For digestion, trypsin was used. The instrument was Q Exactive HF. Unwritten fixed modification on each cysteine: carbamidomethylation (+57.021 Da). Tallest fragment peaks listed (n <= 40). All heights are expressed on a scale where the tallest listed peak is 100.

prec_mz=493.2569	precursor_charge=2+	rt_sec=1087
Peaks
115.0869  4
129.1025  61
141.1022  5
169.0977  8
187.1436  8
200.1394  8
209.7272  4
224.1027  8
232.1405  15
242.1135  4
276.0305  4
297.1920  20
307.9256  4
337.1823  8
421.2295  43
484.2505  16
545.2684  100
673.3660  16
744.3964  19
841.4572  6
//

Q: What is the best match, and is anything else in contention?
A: GSPAKPSEGR - near certain, 99%

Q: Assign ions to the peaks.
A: 141.1022 int. PA-CO, 169.0977 int. PA, 200.1394 int. AK, 224.1027 b3-H2O+, 232.1405 y2+, 242.1135 b3+, 297.1920 int. PAK, 337.1823 y6++, 421.2295 y8++, 484.2505 precursor-H2O++, 545.2684 y5+, 673.3660 y6+, 744.3964 y7+, 841.4572 y8+

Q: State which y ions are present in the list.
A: y2, y5, y6, y7 and y8.

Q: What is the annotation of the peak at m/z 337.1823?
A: m/z: 337.1823 | Ion: y6++ | Description: the last 6 residues (KPSEGR), charge 2+

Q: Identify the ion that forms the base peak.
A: The ion observed at m/z 545.2684 is y5+. It represents the last 5 residues (PSEGR), charge 1+.

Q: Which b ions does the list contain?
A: b3.